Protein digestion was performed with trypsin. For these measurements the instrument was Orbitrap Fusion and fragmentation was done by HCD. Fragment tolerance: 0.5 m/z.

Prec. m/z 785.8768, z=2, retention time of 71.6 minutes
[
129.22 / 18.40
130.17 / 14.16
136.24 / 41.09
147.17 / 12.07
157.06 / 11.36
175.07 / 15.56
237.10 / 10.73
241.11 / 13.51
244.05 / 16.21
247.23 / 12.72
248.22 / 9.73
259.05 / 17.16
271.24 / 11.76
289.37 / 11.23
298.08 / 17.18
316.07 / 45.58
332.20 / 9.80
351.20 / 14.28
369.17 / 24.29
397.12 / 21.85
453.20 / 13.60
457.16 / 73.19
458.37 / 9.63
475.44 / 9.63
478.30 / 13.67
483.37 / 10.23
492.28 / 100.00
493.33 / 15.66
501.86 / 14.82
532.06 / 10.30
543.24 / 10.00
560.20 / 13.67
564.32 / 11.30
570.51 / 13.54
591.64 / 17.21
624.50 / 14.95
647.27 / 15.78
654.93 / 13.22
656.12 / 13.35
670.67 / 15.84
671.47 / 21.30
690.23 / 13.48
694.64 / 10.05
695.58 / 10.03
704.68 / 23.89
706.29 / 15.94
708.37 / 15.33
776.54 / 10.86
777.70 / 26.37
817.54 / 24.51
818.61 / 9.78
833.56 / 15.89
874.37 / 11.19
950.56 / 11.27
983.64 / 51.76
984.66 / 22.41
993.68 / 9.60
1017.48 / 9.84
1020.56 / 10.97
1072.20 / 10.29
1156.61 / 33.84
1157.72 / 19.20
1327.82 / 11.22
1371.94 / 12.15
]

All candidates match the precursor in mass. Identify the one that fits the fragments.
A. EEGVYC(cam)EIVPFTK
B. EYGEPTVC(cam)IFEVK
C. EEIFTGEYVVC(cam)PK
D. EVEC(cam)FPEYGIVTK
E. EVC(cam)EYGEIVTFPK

Option A, EEGVYC(cam)EIVPFTK.

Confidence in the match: very strong, 99%
Marked peaks:
492.28  y(4)
316.07  b(3)
136.24  Y immonium
1156.61  y(9)
704.68  y(6)
397.12  b(4)-H2O
1157.72  y(9) 13C
129.22  y(1)-H2O
298.08  b(3)-H2O
259.05  b(2)
833.56  y(7)
493.33  y(4) 13C
560.20  b(5)-H2O
241.11  b(2)-H2O
147.17  y(1)
993.68  y(8)